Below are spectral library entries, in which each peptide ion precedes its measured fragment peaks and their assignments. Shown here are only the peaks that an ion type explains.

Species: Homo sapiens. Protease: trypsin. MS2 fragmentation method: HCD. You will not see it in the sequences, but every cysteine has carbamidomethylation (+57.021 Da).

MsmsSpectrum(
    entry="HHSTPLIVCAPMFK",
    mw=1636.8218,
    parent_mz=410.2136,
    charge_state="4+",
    peaks=[
    (120.081, 32, "imm F"),
    (129.103, 30, "y1-H2O"),
    (130.087, 15, "y1-NH3"),
    (133.043, 41, "imm C(cam)"),
    (147.113, 29, "y1"),
    (169.098, 10, "int(AP)"),
    (183.150, 13, "int(PL-CO)"),
    (201.107, 35, "int(PM-CO)"),
    (211.145, 10, "int(PL)"),
    (229.101, 39, "int(PM)"),
    (261.642, 12, "y4++"),
    (271.628, 9, "b5-H2O++"),
    (275.126, 57, "b2"),
    (276.172, 9, "y2-H2O"),
    (294.182, 64, "y2"),
    (329.130, 8, "int(CAP)"),
    (337.175, 10, "b6++"),
    (376.170, 14, "int(PMF)"),
    (425.223, 21, "y3"),
    (445.194, 18, "b4-H2O"),
    (463.207, 25, "b4"),
    (522.276, 58, "y4"),
    (593.312, 13, "y5"),
    (645.346, 21, "a6"),
    (655.332, 17, "b6-H2O"),
    (673.343, 100, "b6"),
    (786.428, 34, "b7")
]
)
Estimated probability: 0.99

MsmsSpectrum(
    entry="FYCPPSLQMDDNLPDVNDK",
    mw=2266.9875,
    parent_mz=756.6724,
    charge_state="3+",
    peaks=[
    (213.087, 6, "int(PD)"),
    (282.146, 7, "int(PPS)"),
    (283.144, 18, "a2"),
    (311.139, 7, "b2"),
    (344.169, 7, "y6++"),
    (376.182, 14, "y3"),
    (471.170, 16, "b3"),
    (475.251, 15, "y4"),
    (523.287, 8, "int(PPSLQ)"),
    (541.228, 8, "int(PDVND)"),
    (590.281, 8, "y5"),
    (687.331, 100, "y6"),
    (734.296, 7, "b6-H2O"),
    (752.318, 6, "b6"),
    (800.417, 9, "y7"),
    (865.394, 12, "b7"),
    (993.445, 9, "b8"),
    (1029.491, 8, "y9"),
    (1144.505, 14, "y10"),
    (1275.552, 11, "y11")
]
)
Estimated probability: 0.99